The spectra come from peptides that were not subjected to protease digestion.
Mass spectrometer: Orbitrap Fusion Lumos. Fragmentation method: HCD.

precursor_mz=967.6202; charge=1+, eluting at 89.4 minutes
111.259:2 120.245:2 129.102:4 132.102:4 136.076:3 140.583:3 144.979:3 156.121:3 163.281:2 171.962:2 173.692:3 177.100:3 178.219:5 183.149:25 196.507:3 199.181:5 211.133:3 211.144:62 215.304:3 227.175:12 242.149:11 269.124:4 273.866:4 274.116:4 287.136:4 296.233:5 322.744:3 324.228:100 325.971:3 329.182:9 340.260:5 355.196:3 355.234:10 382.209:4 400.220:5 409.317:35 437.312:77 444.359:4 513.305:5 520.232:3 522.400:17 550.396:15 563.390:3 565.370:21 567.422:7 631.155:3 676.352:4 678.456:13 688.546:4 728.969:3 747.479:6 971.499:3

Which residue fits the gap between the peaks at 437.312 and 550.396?
The gap is 113.084, which matches leucine or isoleucine (L/I), residue mass 113.084.

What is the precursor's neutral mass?
966.613 Da, where the mass equals 1 times (m/z − 1.00728).

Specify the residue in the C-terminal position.
L/I (leucine or isoleucine).

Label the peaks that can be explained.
[(132.102, "y1"), (211.144, "b2"), (324.228, "b3"), (437.312, "b4"), (550.396, "b5"), (678.456, "b6"), (400.220, "y4-18"), (513.305, "y5-18"), (747.479, "b7-18"), (183.149, "a2"), (296.233, "a3"), (409.317, "a4"), (522.400, "a5"), (199.181, "int. II-28"), (227.175, "int. II"), (242.149, "int. LQ"), (269.124, "int. QSA-18"), (287.136, "int. QSA"), (329.182, "int. LQS"), (340.260, "int. IIL"), (355.234, "int. ILQ"), (565.370, "int. PIILQ")]

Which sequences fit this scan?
{"IPIILQSAL": 0.98}

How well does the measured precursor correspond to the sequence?
The expected m/z is 967.6186, making the error +1.6 ppm.

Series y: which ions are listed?
y1.

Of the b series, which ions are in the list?
b2, b3, b4, b5 and b6.